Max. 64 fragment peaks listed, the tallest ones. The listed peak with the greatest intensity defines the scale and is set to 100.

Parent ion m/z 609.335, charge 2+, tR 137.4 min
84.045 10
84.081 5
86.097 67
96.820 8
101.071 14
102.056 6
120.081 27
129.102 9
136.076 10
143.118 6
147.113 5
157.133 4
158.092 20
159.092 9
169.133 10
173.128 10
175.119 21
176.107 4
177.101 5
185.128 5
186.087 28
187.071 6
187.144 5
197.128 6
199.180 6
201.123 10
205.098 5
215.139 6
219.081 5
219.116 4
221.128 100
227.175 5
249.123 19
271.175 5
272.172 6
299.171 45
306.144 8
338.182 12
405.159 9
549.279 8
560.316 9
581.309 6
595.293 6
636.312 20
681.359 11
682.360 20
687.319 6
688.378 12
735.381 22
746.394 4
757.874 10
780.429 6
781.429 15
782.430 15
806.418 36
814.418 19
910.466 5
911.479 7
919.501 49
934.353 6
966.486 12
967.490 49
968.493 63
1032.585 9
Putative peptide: NAILAVSMATAR
Confidence: 99%
Elemental formula: C51H92N16O16S
Theoretical neutral mass: 1216.6598 Da
Intensity explained: 34%
Bond coverage: 7 of 11
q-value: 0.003
Peptide ends: one end was not made by the enzyme
Residues whose order the peaks leave open: N1-A2, M8-A11
What each peak is: [(86.097, "imm L/I"), (158.092, "a2"), (175.119, "y1"), (186.087, "b2"), (271.175, "a3"), (299.171, "b3"), (549.279, "y5"), (636.312, "y6"), (735.381, "y7"), (806.418, "y8"), (919.501, "y9"), (1032.585, "y10")]

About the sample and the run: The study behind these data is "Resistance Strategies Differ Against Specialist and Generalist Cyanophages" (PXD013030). Sample conditions: organism: Synechococcus; treatment: uninfected. The proteins were cleaved with trypsin. Fragmentation: HCD; instrument: Q Exactive.